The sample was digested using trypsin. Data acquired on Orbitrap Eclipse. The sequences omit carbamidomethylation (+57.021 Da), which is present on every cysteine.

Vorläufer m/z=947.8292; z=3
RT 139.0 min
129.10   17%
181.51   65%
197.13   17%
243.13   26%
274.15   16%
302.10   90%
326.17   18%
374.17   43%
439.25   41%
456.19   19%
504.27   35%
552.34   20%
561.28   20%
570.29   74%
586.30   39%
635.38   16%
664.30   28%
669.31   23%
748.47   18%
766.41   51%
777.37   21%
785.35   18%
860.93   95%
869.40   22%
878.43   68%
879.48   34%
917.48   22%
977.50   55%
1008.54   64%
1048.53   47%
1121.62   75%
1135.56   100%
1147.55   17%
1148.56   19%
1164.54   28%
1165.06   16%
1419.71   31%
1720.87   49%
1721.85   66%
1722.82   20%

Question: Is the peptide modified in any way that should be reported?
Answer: None to report.

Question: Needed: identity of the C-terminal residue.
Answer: K, that is, lysine.

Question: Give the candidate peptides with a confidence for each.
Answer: PFEPVPVIEIPGFGNLSAVTICDELK
Estimated confidence: 0.99

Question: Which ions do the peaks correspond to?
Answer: y_10 (1135.56); y_16++ (860.93); b_10 (1121.62); b_5 (570.29); y_7 (878.43); b_9 (1008.54); y_8 (977.50); b_7 (766.41); y_16 (1720.87); y_9 (1048.53); b_3 (374.17); internal PVIE (439.25); internal PGFGNL (586.30); y_4 (504.27); y_13 (1419.71); y_5 (664.30); internal IE (243.13); y_17++ (917.48); y_6 (777.37); internal PVIEI (552.34); internal EPV (326.17); internal PV (197.13); y_1-H2O (129.10); internal PVPVIE (635.38)

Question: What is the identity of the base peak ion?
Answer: The ion y_10 accounts for m/z 1135.56: the last 10 residues (SAVTICDELK), charge 1+.